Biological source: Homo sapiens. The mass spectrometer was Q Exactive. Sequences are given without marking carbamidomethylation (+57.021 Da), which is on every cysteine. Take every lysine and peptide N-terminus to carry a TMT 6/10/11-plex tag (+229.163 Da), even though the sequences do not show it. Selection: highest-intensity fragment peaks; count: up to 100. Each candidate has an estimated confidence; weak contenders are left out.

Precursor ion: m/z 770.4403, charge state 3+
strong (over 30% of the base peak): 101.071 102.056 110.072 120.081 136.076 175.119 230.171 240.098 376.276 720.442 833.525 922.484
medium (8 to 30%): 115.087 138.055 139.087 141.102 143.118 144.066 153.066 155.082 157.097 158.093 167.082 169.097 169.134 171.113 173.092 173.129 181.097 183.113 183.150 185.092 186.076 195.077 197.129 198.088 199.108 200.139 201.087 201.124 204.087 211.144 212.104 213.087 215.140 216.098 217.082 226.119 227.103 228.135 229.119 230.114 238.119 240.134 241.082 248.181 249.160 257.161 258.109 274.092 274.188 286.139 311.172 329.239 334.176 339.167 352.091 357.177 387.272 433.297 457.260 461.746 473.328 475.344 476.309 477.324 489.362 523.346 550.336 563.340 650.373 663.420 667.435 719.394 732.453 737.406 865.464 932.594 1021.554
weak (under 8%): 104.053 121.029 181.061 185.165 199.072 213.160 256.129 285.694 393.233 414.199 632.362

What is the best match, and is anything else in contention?
VFSSSQGVEQVVLGLYIVR, probability 99%

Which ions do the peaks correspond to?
{"imm Q": 101.071, "imm E": 102.056, "imm F": 120.081, "imm Y": 136.076, "y1-NH3": 158.093, "y1": 175.119, "whole tag": 230.171, "y2-NH3": 257.161, "y2": 274.188, "int(GVE)": 286.139, "b1": 329.239, "int(GLY)": 334.176, "int(VEQ-H2O)": 339.167, "int(VEQ)": 357.177, "y3": 387.272, "int(QGVE)": 414.199, "b2": 476.309, "y4": 550.336, "b3": 563.340, "b4-H2O": 632.362, "b4": 650.373, "y5": 663.420, "b5-H2O": 719.394, "y6": 720.442, "b5": 737.406, "y7": 833.525, "b6": 865.464, "b7": 922.484, "y8": 932.594, "b8": 1021.554}

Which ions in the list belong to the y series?
y1, y2, y3, y4, y5, y6, y7 and y8.